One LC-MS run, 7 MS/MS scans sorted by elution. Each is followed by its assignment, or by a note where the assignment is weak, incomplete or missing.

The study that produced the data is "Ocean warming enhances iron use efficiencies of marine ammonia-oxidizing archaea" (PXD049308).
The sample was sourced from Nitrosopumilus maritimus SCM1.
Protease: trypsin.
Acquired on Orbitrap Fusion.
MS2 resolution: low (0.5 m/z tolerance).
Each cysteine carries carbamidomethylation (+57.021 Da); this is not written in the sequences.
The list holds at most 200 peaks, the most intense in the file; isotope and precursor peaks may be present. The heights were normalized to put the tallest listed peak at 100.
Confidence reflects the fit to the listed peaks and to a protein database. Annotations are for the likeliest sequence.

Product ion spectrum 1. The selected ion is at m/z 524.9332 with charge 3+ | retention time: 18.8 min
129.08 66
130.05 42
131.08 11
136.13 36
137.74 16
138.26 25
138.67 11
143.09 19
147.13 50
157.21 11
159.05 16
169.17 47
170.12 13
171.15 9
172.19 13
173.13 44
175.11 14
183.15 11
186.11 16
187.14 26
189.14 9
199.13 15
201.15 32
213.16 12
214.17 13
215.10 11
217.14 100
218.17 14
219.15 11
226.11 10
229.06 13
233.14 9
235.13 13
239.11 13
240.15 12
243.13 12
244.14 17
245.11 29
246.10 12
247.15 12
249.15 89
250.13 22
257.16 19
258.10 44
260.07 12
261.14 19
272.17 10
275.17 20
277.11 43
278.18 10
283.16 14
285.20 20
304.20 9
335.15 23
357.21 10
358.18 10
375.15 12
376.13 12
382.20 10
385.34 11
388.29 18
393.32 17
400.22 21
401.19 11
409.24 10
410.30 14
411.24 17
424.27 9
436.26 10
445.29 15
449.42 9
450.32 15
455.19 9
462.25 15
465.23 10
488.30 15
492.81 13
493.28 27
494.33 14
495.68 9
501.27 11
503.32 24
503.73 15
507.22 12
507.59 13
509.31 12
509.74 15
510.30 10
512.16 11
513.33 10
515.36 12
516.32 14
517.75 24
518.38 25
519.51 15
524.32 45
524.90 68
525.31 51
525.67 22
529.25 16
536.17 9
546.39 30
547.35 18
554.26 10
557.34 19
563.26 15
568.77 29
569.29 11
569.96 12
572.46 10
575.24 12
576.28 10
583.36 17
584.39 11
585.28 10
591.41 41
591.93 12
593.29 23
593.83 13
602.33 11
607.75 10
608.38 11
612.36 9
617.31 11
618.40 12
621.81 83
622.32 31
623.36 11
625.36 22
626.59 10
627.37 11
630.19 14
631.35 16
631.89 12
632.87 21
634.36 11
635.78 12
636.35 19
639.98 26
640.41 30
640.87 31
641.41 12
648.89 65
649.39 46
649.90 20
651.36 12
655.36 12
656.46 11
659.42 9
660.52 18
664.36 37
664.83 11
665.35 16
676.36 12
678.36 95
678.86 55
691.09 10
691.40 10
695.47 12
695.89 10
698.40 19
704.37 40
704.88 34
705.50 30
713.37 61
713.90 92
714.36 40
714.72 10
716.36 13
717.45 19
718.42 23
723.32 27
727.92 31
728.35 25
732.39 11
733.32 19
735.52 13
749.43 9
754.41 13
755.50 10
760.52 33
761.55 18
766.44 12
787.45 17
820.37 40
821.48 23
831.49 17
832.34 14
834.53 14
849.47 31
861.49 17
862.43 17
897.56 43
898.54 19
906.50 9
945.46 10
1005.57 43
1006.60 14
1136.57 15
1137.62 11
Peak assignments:
mz,ion
129.08,y1-H2O
147.13,y1
249.15,a2
275.17,y2
277.11,b2
388.29,y3
445.29,y4
546.39,y5
591.41,y10^2
648.89,y11^2
659.42,y6
676.36,b5
713.37,y12^2
760.52,y7
761.55,y7 isotope
897.56,y8
898.54,y8 isotope
Putative peptide: FEDFHHTLTGIQK [almost certain]
Error: +2.9 ppm | Observed mass: 1571.778 Da

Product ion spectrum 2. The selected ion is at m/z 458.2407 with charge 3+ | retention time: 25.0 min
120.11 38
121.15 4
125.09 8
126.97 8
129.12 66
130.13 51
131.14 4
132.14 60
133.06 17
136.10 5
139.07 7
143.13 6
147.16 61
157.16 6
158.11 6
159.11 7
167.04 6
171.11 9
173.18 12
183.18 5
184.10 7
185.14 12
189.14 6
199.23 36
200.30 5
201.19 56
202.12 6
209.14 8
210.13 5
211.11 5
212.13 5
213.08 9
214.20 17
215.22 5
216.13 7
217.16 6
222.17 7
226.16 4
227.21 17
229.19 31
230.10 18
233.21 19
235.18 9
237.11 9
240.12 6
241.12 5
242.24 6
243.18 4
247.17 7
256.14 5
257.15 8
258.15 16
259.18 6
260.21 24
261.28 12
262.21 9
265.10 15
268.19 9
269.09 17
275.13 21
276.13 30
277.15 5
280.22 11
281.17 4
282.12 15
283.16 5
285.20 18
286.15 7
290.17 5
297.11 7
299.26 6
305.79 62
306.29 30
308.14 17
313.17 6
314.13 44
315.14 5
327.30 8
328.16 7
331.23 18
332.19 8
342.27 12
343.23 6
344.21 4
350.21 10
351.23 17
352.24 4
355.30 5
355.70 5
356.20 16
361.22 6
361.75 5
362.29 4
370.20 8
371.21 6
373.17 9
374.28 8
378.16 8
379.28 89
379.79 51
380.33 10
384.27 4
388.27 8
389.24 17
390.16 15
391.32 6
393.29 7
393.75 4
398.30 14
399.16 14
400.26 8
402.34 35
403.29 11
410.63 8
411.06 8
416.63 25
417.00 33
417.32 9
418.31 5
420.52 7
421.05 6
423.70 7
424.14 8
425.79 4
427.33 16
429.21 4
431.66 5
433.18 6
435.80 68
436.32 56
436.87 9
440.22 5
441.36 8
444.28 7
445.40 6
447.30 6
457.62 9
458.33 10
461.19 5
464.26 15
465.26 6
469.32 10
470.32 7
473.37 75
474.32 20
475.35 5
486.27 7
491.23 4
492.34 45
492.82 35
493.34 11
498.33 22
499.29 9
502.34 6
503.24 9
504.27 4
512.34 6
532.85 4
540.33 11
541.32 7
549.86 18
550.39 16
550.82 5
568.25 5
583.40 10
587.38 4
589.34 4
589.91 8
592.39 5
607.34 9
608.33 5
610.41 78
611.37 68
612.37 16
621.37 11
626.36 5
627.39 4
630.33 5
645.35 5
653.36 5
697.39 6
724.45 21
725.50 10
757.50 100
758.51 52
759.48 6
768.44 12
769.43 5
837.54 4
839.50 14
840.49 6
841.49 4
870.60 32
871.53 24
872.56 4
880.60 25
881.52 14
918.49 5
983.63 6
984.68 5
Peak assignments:
mz,ion
120.11,immonium F
129.12,y1-H2O
147.16,y1
247.17,a2
258.15,b2-NH3
260.21,y2
275.13,b2
305.79,y6^2
331.23,y3
373.17,b3-NH3 or b6-H2O^2
379.28,y7^2
402.34,y4
403.29,y4 isotope
435.80,y8^2
473.37,y5
474.32,y5 isotope
492.34,y9^2
503.24,b4
549.86,y10^2
610.41,y6
757.50,y7
758.51,y7 isotope
870.60,y8
983.63,y9
Putative peptide: NCDIIFHAAALK [almost certain]
Error: +2.4 ppm | Observed mass: 1371.700 Da

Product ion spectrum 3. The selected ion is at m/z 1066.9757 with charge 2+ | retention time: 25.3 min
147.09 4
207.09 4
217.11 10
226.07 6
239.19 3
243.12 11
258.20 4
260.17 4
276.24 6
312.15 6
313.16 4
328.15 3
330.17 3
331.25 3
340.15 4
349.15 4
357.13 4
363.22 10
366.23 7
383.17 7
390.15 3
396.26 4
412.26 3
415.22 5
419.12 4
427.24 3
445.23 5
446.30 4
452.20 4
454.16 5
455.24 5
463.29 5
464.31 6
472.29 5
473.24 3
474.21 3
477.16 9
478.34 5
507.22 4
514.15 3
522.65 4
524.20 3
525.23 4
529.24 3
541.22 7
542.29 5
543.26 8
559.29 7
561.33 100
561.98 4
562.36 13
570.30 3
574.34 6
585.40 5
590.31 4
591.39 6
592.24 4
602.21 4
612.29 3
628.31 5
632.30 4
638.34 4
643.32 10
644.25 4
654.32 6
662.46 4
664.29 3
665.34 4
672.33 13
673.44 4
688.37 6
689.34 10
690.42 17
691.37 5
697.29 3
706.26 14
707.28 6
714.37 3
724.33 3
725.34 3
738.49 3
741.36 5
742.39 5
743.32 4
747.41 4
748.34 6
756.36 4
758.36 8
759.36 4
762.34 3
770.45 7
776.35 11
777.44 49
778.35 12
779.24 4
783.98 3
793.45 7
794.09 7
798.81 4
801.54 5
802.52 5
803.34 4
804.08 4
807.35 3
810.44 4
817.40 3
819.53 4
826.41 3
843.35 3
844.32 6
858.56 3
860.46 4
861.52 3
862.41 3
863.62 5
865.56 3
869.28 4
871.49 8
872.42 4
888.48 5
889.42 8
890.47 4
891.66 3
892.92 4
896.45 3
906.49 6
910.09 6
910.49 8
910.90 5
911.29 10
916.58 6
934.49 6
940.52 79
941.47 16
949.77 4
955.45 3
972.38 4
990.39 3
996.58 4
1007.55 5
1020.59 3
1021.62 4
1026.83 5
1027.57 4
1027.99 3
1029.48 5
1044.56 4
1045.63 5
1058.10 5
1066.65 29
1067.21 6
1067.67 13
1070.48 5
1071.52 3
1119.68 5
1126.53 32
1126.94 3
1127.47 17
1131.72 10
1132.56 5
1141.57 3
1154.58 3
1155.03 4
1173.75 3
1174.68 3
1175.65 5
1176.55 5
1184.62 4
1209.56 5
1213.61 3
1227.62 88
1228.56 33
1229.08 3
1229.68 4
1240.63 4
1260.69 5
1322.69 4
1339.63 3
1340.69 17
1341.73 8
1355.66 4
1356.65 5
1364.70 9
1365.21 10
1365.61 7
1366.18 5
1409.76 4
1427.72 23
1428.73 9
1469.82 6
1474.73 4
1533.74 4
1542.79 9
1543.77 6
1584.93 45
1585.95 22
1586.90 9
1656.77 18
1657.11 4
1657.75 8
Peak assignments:
mz,ion
147.09,y1
217.11,b2-H2O
258.20,y2-H2O
276.24,y2
349.15,b3
363.22,y3
464.31,y4
477.16,b4
543.26,y5-H2O
561.33,y5
574.34,b5-NH3
591.39,b5
672.33,y6-H2O
688.37,b6-H2O
689.34,b6-NH3
690.42,y6
691.37,y6 isotope
706.26,b6
707.28,b6 isotope
776.35,b7-NH3
777.44,y7
778.35,y7 isotope
793.45,b7
888.48,b8-H2O
889.42,b8-NH3
890.47,b8-NH3 isotope
906.49,b8
940.52,y8
941.47,y8 isotope
1007.55,b9
1126.53,y9
1175.65,b10-H2O
1176.55,b10-NH3
1209.56,y10-H2O
1227.62,y10
1228.56,y10 isotope
1322.69,y11-H2O
1339.63,b11-NH3
1340.69,y11
1341.73,y11 isotope
1356.65,b11
1427.72,y12
1428.73,y12 isotope
1542.79,y13
1543.77,y13 isotope
1656.77,y14
Putative peptide: FSNQNDSITWYSEPTSEK [almost certain]
Error: +1.6 ppm | Observed mass: 2131.937 Da

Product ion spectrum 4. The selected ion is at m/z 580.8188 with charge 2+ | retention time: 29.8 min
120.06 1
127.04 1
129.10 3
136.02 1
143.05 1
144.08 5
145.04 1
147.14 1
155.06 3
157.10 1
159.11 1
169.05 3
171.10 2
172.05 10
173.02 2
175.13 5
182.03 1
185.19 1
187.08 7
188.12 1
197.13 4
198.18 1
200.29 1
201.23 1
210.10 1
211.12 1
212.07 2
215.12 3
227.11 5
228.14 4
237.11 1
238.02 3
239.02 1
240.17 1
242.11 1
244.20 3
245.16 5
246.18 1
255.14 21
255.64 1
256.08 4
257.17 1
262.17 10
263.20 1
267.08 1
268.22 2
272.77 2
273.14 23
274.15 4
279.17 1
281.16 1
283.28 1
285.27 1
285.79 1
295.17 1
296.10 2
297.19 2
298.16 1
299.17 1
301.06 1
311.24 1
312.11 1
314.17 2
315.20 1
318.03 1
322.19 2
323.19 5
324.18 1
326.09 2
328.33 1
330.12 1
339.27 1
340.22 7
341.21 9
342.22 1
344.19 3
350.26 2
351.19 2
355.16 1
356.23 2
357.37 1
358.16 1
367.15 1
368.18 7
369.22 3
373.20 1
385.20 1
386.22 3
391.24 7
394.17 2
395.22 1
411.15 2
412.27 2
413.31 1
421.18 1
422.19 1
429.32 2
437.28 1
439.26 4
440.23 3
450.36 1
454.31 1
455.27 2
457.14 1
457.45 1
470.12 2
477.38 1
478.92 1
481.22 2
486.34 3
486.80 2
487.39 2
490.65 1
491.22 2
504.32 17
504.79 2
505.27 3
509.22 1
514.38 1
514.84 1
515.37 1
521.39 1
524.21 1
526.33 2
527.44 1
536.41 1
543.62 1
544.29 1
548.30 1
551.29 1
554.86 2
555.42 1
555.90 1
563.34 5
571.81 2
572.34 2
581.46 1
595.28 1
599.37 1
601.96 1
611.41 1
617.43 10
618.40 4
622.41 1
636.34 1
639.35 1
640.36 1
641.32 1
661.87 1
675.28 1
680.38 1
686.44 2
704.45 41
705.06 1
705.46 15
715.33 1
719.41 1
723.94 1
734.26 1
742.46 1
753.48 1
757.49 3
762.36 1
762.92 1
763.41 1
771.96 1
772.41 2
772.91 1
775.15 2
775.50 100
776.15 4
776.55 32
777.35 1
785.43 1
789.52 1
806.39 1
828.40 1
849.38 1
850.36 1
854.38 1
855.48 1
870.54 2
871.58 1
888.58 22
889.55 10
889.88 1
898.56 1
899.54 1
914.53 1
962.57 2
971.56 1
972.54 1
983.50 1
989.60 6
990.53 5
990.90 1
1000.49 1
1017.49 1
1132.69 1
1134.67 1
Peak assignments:
mz,ion
144.08,a2
155.06,b2-NH3
172.05,b2
175.13,y1
244.20,y2-H2O
255.14,b3-H2O
262.17,y2
273.14,b3
368.18,b4-H2O
386.22,b4
391.24,y3
439.26,b5-H2O
504.32,y4
617.43,y5
618.40,y5 isotope
686.44,y6-H2O
704.45,y6
757.49,y7-H2O
775.50,y7
888.58,y8
889.55,y8 isotope
989.60,y9
Putative peptide: GNTIASIIESR [almost certain]
Error: +2.9 ppm | Observed mass: 1159.623 Da

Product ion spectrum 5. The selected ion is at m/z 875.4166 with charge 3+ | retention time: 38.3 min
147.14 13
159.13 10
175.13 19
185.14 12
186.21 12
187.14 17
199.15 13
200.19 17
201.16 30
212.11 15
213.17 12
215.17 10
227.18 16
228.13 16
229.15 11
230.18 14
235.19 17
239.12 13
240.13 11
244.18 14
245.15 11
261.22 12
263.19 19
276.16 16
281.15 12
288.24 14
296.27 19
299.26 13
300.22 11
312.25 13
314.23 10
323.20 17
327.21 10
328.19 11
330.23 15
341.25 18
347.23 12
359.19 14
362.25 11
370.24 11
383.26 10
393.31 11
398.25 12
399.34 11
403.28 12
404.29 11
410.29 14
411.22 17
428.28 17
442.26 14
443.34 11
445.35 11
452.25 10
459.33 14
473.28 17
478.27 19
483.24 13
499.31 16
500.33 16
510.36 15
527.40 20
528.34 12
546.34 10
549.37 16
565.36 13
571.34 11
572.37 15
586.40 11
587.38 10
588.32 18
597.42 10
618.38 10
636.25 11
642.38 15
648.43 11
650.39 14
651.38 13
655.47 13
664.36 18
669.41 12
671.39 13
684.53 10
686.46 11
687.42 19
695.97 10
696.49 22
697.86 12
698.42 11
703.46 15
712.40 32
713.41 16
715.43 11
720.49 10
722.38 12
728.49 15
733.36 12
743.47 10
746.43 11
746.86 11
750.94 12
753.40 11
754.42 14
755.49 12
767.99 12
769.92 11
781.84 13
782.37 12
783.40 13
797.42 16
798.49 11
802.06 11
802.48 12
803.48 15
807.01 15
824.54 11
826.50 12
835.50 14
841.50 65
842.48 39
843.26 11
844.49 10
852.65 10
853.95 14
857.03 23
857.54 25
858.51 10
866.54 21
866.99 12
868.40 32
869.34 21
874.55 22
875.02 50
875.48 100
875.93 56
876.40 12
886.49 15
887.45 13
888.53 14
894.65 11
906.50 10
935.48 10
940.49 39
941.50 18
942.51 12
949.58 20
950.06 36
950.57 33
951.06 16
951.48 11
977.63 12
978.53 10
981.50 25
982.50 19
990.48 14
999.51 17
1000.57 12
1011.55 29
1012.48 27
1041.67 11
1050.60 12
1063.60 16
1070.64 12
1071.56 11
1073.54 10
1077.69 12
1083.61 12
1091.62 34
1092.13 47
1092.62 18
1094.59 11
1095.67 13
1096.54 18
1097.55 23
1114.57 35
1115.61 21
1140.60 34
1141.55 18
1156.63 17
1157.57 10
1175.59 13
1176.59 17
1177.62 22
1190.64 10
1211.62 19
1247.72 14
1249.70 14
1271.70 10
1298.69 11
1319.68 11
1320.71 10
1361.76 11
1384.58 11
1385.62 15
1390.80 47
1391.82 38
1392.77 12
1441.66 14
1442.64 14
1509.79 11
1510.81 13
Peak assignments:
mz,ion
175.13,y1
288.24,y2
327.21,b3
403.28,y3
650.39,y5
797.42,y6
868.40,y7
869.34,y7 isotope
981.50,y8
982.50,y8 isotope
999.51,b10
1000.57,b10 isotope
1070.64,b11
1384.58,y12
1441.66,y13
1442.64,y13 isotope
Putative peptide: QPTIAAVNGFALGGGCELAM[Oxidation]SCDIR [highly likely] or QVTVVDEDIDPNSAEAVEYAMATR at M+1 [less likely]
The fragments do not clearly separate these candidates.
Error: +3.3 ppm | Observed mass: 2623.228 Da

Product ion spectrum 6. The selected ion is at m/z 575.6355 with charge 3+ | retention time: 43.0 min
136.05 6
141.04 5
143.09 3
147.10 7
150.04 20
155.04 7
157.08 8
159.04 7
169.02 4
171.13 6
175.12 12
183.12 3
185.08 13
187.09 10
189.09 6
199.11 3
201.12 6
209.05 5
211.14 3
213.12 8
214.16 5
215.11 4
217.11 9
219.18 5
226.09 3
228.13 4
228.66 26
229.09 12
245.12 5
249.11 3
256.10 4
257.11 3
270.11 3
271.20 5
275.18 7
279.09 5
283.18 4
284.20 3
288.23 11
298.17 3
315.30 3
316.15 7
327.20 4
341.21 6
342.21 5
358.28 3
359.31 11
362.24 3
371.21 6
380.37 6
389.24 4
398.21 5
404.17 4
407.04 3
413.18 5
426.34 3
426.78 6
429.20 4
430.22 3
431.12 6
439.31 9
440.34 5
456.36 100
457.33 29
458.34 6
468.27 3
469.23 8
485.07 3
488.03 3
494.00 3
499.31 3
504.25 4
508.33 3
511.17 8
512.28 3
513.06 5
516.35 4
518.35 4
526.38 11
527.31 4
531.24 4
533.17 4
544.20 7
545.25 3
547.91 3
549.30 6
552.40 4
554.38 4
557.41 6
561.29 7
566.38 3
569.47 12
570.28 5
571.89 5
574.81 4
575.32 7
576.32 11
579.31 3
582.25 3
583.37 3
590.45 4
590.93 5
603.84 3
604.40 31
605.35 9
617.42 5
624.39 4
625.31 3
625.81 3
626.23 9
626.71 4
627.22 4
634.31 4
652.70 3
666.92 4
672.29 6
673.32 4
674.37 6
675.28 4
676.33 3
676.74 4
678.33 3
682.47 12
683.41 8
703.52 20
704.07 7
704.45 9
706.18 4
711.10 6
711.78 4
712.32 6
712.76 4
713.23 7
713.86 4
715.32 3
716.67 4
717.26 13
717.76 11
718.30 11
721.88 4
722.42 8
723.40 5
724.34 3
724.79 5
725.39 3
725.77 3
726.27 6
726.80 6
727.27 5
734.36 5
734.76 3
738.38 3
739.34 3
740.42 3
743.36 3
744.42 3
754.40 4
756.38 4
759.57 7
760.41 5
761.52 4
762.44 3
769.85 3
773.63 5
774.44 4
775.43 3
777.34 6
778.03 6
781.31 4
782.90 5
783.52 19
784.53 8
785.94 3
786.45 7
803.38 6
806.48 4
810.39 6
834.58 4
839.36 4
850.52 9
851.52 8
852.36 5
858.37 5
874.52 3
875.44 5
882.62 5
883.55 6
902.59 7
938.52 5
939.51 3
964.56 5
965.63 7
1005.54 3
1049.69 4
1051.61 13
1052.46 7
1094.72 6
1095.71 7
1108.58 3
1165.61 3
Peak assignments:
mz,ion
147.10,y1
283.18,b3
398.21,b4
526.38,y9^2
604.40,y5
605.35,y5 isotope
674.37,b6
703.52,y6
850.52,y7
875.44,b8
964.56,y8
1051.61,y9
1052.46,y9 isotope
Putative peptide: GPQDYISNFVSEIKK [almost certain]
Error: +3.8 ppm | Observed mass: 1723.885 Da

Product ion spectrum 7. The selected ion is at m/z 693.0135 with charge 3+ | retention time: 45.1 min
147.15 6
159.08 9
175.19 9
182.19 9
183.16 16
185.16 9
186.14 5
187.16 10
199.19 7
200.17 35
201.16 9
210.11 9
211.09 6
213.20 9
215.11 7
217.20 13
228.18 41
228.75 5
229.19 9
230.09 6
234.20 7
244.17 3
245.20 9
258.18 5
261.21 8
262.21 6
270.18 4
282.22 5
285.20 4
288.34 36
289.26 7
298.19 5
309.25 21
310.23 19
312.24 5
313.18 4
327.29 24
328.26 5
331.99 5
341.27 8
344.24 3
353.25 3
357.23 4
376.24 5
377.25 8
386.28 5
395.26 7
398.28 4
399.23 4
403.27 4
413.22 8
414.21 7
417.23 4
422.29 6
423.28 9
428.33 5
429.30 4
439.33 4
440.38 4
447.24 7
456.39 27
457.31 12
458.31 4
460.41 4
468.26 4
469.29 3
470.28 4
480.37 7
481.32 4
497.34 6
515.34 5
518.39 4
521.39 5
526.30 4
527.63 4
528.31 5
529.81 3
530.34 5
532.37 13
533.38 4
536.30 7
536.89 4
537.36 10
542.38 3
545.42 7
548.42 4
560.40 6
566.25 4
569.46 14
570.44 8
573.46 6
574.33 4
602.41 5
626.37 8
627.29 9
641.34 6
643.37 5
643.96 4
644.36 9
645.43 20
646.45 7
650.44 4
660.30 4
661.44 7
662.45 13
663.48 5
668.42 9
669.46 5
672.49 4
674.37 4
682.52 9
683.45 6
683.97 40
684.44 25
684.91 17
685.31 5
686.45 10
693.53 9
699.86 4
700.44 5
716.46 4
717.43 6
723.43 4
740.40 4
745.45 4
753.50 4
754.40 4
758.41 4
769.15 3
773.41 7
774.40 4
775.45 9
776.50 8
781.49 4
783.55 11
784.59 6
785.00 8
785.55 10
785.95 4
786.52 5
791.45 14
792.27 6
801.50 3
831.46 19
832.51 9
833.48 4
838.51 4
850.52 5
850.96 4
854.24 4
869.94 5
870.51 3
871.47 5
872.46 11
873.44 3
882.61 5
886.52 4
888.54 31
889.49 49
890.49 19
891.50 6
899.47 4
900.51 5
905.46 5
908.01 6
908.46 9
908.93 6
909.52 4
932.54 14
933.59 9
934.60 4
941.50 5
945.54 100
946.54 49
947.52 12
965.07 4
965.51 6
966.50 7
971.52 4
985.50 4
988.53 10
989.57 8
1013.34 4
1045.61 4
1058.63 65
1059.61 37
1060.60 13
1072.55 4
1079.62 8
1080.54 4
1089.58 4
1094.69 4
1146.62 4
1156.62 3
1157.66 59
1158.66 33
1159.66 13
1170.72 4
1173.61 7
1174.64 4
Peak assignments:
mz,ion
147.15,y1
187.16,y2-NH3
258.18,b2
261.21,y3
357.23,b3
376.24,y4
447.24,y5
560.40,y6
626.37,b6-H2O
627.29,b6-NH3
661.44,y7
775.45,y8
791.45,b7
792.27,b7 isotope
872.46,y9-NH3
873.44,y9-NH3 isotope
889.49,y9
890.49,y9 isotope
988.53,y10
989.57,y10 isotope
1089.58,b10
1173.61,y12
1174.64,y12 isotope
Putative peptide: QEVESAFINAVNNTLADGGK [more likely than not] or QVEESAFINAVNNTLADGGK [less likely]
These differ by one swap of neighbours.
Observed mass: 2076.019 Da